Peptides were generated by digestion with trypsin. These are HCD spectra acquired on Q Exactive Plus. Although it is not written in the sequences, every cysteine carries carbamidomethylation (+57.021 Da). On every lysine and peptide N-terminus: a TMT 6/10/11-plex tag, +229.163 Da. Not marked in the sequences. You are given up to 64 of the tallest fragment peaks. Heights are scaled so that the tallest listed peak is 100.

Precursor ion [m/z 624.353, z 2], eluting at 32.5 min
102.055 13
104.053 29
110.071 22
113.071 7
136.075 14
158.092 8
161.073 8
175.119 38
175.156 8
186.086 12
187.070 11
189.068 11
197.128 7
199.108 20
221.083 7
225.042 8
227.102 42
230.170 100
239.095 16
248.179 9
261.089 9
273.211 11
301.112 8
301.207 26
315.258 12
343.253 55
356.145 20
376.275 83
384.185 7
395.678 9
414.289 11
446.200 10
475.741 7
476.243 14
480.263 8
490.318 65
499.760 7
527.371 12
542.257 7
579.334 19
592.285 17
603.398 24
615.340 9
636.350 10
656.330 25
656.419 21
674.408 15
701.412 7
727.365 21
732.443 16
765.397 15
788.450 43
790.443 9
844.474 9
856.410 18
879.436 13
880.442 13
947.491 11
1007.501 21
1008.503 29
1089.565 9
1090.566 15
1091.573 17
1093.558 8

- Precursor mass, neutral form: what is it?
  1246.691 Da, the result of (m/z minus 1.00728) times 2.

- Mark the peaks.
  175.119 (y1) | 592.285 (y5) | 947.491 (y8) | 301.207 (b1) | 414.289 (b2) | 527.371 (b3) | 656.419 (b4) | 844.474 (b6) | 158.092 (y1-NH3) | 273.211 (a1) | 615.340 (parent-H2O++) | 102.055 (immonium E) | 104.053 (immonium M) | 230.170 (whole tag)

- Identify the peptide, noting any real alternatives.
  {"ALLEMGTQR": "very high, 99%"}

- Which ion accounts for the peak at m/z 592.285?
  Peak m/z 592.285 -> y5: the last 5 residues (MGTQR), charge 1+.

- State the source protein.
  Peptidase M16 (E8L03_09480, A0ABX6NEW2), residues 583 to 591; number of other genes with the same peptide: 1.

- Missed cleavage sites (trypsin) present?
  Count: 0.

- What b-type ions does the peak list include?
  b1, b2, b3, b4 and b6.